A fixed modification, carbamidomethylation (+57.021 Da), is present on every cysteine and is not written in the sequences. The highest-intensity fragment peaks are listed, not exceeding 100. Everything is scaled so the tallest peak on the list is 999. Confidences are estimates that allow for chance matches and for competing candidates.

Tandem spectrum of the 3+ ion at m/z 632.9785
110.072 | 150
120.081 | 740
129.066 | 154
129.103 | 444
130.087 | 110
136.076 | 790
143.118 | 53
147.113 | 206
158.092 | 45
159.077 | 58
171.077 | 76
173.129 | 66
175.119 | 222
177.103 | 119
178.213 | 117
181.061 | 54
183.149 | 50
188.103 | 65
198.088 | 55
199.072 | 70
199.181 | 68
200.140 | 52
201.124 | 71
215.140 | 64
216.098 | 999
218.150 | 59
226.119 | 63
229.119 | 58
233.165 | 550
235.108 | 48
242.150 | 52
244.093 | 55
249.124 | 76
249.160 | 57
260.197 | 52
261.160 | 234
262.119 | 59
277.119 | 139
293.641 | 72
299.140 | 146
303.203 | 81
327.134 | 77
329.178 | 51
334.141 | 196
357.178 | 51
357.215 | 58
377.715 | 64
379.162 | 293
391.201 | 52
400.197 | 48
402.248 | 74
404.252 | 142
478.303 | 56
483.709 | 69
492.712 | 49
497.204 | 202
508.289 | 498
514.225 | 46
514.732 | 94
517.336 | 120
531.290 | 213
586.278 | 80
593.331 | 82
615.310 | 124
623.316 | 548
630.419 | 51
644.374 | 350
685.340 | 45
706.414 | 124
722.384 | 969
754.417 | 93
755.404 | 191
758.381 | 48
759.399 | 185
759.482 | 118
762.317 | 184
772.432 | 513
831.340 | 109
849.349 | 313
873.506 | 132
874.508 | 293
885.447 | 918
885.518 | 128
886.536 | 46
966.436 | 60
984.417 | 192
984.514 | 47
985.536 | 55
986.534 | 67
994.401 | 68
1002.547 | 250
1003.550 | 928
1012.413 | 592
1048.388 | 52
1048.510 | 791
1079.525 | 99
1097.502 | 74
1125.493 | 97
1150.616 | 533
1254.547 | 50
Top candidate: N(+0.98)NRDFNSYIQLENLR (confidence 55%); or NNRDFN(+0.98)SYIQLENLR (confidence 35%); or NN(+0.98)RDFNSYIQLENLR (confidence 10%)
The site of the modification is ambiguous.
Measured neutral mass: 1895.914 Da
Ion assignments, taking the likeliest candidate:
120.081 → immonium F
136.076 → immonium Y
158.092 → y1-NH3
175.119 → y1
357.178 → LEN internal
377.715 → y6-H2O 2+
402.248 → y3
531.290 → y4
644.374 → y5
754.417 → y6-H2O
755.404 → y6-NH3
762.317 → b6
772.432 → y6
831.340 → b7-H2O
849.349 → b7
885.518 → y7
886.536 → y7 isotope
984.417 → a8
994.401 → b8-H2O
1012.413 → b8
1097.502 → a9
1125.493 → b9

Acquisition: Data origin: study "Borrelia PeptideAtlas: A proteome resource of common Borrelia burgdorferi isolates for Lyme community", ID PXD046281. In terms of species, the sample is from Borreliella burgdorferi. The sample: run type: fraction series; strain: B31-5A4; extract: total proteome, high pH reversed-phase fractionation; fraction: fraction 3.